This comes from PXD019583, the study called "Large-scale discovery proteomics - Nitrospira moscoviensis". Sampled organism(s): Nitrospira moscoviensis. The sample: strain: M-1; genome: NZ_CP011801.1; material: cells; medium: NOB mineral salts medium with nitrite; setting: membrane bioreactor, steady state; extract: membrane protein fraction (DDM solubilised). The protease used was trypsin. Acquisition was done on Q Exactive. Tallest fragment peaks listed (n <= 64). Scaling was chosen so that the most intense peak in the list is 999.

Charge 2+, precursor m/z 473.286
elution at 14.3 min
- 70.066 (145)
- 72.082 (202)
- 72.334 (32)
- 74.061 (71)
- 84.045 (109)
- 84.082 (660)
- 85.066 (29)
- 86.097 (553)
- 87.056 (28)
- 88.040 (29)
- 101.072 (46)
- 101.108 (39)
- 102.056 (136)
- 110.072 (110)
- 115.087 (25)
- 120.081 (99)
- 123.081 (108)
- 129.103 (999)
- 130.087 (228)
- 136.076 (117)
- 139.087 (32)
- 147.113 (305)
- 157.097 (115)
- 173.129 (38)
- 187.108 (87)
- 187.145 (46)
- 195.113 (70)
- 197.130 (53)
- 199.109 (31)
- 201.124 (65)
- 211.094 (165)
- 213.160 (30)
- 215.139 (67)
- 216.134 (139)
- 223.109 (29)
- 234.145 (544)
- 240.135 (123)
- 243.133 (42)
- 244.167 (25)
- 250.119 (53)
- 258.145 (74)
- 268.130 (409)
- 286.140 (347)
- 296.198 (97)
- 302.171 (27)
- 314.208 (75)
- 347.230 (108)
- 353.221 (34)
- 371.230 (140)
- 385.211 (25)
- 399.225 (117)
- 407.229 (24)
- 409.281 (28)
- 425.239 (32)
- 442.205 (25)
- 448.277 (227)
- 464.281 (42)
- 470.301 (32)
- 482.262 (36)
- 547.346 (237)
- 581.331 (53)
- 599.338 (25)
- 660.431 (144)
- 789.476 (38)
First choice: [Formyl]-KEIVTISK (confidence 90%)
PTMs: formylation on the N-terminus; Bond coverage: 7 of 7; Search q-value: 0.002; From protein: ATP synthase subunit alpha (atpA, A0A0K2G725); Protein positions: 473-480
Peaks accounted for: 72.08 [Imm-V] | 74.06 [Imm-T] | 84.05 [Imm-E-H2O] | 84.08 [Imm-K-NH3] | 86.10 [Imm-L/I] | 101.11 [Imm-K] | 102.06 [Imm-E] | 129.10 [a1] | 130.09 [y1-NH3] | 147.11 [y1] | 157.10 [b1] | 173.13 [VT-CO internal] | 187.15 [TI-CO internal] | 197.13 [TI-H2O internal] | 201.12 [VT internal] | 213.16 [IV internal] | 215.14 [TI internal] | 216.13 [y2-H2O] | 234.15 [y2] | 243.13 [EI internal] | 258.15 [a2] | 268.13 [b2-H2O] | 286.14 [b2] | 296.20 [IVT-H2O internal] | 302.17 [TIS internal] | 314.21 [IVT internal] | 347.23 [y3] | 371.23 [a3] | 399.23 [b3] | 448.28 [y4] | 464.28 [precursor-H2O^2] | 547.35 [y5] | 581.33 [b5-H2O] | 599.34 [b5] | 660.43 [y6] | 789.48 [y7]